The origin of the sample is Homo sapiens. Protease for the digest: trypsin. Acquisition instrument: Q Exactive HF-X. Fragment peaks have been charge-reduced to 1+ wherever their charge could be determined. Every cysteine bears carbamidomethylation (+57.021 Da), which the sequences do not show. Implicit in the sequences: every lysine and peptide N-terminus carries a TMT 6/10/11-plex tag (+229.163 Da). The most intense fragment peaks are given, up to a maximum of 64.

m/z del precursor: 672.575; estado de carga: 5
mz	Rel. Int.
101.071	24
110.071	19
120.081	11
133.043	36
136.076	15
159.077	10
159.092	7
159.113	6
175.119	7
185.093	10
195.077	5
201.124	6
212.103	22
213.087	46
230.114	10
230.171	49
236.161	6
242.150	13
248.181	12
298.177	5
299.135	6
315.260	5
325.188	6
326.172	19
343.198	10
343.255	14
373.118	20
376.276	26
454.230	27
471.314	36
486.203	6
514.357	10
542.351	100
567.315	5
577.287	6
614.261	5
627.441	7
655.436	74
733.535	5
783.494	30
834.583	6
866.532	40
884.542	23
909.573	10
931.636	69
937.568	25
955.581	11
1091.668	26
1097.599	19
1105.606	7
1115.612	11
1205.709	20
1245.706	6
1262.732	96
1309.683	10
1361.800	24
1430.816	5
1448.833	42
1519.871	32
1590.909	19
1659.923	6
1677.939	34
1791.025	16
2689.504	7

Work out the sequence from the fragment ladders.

The 5+ precursor ion, m/z 672.575, has neutral mass 3357.839 Da.

y series, C-terminal end first, starting from the mass of water plus a proton (19.018):
y1 376.276: +357.258 = K(+229.16)
y2 733.535: +357.259 = K(+229.16)
y3 834.583: +101.048 = T
y4 931.636: +97.053 = P
y5 1091.668: +160.032 = C(+57.02)
y6 1205.709: +114.041 = N
y7 1262.732: +57.023 = G
y8 1361.800: +99.068 = V
y9 1448.833: +87.033 = S
y10 1519.871: +71.038 = A
y11 1590.909: +71.038 = A
y12 1677.939: +87.030 = S
y13 1791.025: +113.086 = L/I
From the end of the y ladder to the whole peptide (MH+): 1567.82 = an unresolved gap

b series, read from the N-terminus, starting from a proton (1.007):
b1 343.255: +342.248 = L/I with the terminal +229.16
b2 471.314: +128.059 = Q
b3 542.351: +71.037 = A
b4 655.436: +113.085 = L/I
b5 783.494: +128.058 = Q
b6 884.542: +101.048 = T
b7 955.581: +71.039 = A
b8 1115.612: +160.031 = C(+57.02)

b 1115.612 plus y 1791.025 differs from the neutral mass plus two protons by 453.22 = an unresolved gap

Putting the steps together: LQALQTAC<gap 453.22>LSAASVGNCPTKK. This is not a full sequence. L = Leu or Ile.

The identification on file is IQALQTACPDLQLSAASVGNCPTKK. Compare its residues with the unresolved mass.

PDLQ accounts for the 453.22 gap (calc. 453.222).
Total: 3357.836 Da calculated, 3357.839 Da from the precursor.

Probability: 99%
Ions assigned:
101.071  imm(Q)
133.043  imm(C(cam))
159.077  internal-SA
185.093  internal-PD-28
201.124  internal-LS
212.103  internal-QT-18
213.087  internal-PD
230.114  internal-QT
230.171  whole tag
242.150  internal-LQ
315.260  a1
325.188  internal-LQT-18
326.172  internal-PDL
343.198  internal-LQT
343.255  b1
373.118  internal-CPD
376.276  y1
454.230  internal-PDLQ
471.314  b2
486.203  internal-CPDL
514.357  a3
542.351  b3
567.315  internal-PDLQL
627.441  a4
655.436  b4
733.535  y2
783.494  b5
834.583  y3
866.532  b6-18
884.542  b6
931.636  y4
937.568  b7-18
955.581  b7
1091.668  y5
1097.599  b8-18
1115.612  b8
1205.709  y6
1245.706  y7-17
1262.732  y7
1309.683  b10-18
1361.800  y8
1430.816  y9-18
1448.833  y9
1519.871  y10
1590.909  y11
1659.923  y12-18
1677.939  y12
1791.025  y13